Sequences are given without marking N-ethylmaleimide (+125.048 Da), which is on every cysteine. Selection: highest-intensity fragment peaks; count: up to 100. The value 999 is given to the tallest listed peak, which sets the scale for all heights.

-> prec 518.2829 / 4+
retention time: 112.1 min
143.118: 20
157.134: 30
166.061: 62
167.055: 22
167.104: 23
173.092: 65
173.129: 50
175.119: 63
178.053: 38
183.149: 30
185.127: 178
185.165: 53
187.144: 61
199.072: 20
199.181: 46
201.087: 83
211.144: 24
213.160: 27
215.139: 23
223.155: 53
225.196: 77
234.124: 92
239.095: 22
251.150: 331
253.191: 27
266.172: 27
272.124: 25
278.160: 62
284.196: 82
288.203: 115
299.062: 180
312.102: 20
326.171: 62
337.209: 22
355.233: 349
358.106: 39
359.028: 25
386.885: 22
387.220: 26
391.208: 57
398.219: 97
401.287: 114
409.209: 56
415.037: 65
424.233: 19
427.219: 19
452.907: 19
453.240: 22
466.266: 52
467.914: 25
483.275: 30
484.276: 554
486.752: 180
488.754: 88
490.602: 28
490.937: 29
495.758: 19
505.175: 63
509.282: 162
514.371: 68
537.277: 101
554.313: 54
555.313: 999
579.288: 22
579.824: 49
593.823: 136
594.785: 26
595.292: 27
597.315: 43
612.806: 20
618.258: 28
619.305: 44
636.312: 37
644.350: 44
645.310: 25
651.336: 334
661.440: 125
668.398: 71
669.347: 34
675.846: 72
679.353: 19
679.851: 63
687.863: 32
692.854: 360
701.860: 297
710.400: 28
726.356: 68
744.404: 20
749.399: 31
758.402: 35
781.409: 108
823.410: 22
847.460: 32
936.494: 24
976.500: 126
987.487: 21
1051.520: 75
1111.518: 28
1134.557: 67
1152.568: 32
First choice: LHFAQLHEPIDTLAEAVR(+10.01) (0.99)
Modifications: a heavy SILAC label on R18 | Chemical formula: C87[13C]6H146N22[15N]4O27 | Backbone bonds with an ion: 15 of 17 | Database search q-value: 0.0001 | Measured neutral mass: 2069.102 Da | Residues whose order the peaks leave open: L1-H2, A4-Q5
Identified fragments: 173.09 (internal-AE-CO), 183.15 (internal-PI-CO), 185.13 (y1), 187.14 (internal-TL-CO), 201.09 (internal-AE), 211.14 (internal-PI), 215.14 (internal-TL), 223.16 (a2), 251.15 (b2), 272.12 (internal-AEA), 278.16 (y5^2+), 284.20 (y2), 326.17 (b8^3+), 355.23 (y3), 398.22 (b3), 424.23 (b7^2+), 427.22 (internal-PIDT), 466.27 (y4-H2O), 484.28 (y4), 488.75 (b8^2+), 537.28 (b9^2+), 555.31 (y5), 593.82 (b10^2+), 597.32 (b5), 651.34 (b11^2+), 668.40 (y6), 692.85 (b12-H2O^2+), 701.86 (b12^2+), 710.40 (b6), 749.40 (b13-H2O^2+), 758.40 (b13^2+), 847.46 (b7), 976.50 (b8)

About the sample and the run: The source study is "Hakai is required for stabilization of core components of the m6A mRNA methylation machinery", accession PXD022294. The sample material stems from Drosophila melanogaster. Recorded for this sample: strain: S2R+; material: cells; silac mix: Hakai knockdown (heavy) vs lacZ control knockdown (light), forward. Enzyme: trypsin. Recorded with HCD fragmentation (instrument: Q Exactive Plus).